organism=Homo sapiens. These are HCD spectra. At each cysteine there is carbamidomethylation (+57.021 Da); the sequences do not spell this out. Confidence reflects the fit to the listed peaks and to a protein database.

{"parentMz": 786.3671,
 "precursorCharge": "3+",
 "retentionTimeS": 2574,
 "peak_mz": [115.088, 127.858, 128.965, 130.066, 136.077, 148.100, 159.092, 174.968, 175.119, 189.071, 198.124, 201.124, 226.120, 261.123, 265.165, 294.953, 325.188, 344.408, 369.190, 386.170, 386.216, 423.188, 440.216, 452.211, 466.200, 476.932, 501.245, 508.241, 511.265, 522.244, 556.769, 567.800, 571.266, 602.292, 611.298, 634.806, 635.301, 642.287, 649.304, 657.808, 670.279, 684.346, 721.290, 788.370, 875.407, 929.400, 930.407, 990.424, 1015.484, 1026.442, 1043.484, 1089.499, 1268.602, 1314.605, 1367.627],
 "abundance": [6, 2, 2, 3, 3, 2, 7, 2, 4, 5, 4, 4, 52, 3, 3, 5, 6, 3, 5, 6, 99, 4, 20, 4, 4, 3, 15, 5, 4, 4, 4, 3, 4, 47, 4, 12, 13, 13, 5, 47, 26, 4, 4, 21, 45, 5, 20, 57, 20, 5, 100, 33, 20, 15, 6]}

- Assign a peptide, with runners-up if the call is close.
    MGMNVHPYIPQVDSWTDPNR - secure

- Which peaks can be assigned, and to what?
  136.077 imm. Y, 159.092 imm. W, 175.119 y1, 189.071 b2, 198.124 internal PQ-CO, 226.120 internal PQ, 261.123 internal PY, 325.188 internal PQV, 369.190 y3-NH3, 386.170 y6-NH3(2+), 386.216 y3, 440.216 internal PQVD, 501.245 y4, 511.265 internal HPYI, 522.244 b9(2+), 602.292 y5, 634.806 b11(2+), 642.287 a6, 649.304 y11-NH3(2+), 657.808 y11(2+), 670.279 b6, 684.346 b12(2+), 788.370 y6, 875.407 y7, 930.407 b8, 990.424 y8, 1015.484 a9, 1026.442 b9-NH3, 1043.484 b9, 1089.499 y9, 1268.602 b11, 1314.605 y11

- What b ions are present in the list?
  b2, b6, b8, b9, b11 and b12.